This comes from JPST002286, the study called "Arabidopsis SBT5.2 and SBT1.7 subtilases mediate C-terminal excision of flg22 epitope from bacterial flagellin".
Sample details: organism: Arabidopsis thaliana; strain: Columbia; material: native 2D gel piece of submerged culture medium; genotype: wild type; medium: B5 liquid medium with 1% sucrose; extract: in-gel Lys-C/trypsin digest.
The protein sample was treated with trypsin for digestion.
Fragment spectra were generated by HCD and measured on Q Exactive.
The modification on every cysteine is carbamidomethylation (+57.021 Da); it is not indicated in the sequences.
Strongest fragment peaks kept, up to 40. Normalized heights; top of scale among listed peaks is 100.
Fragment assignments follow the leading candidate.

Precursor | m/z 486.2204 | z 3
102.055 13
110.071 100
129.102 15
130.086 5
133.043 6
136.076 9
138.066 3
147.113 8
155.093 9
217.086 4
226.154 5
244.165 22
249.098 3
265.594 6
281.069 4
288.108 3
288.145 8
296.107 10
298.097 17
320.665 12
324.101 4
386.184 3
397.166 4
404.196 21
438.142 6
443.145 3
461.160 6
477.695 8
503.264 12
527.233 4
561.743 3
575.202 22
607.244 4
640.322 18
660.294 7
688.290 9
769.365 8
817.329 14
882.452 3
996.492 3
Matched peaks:
ion	m/z
y1+ +K	147.113
y2+ +P	244.165
y3+ +C	404.196
y4+ +V	503.264
y5+ +H	640.322
y5++	320.665
y6+ +E	769.365
y7+ +L	882.452
y8+ +N	996.492
y10++ +CY	660.294
b2+ +HC	298.097
b3+ +Y	461.160
b4+ +N	575.202
b4++	288.108
b5+ +L	688.290
b6+ +E	817.329
b7++ +H	477.695
b8++ +V	527.233
b9++ +C	607.244
y1-H2O+	129.102
y1-NH3+	130.086
y2-H2O+	226.154
y3-H2O+	386.184
b3-H2O+	443.145
int(CY-CO)	296.107
int(CY)	324.101
int(HVC)	397.166
int(CYN)	438.142
immonium E	102.055
immonium H	110.071
immonium C(cam)	133.043
immonium Y	136.076
Call: HCYNLEHVCPK, high
Calculated monoisotopic mass: 1455.6387 Da
Error: +0.4 ppm
Backbone bonds with an ion: 10 of 10
Order not shown by the fragments: none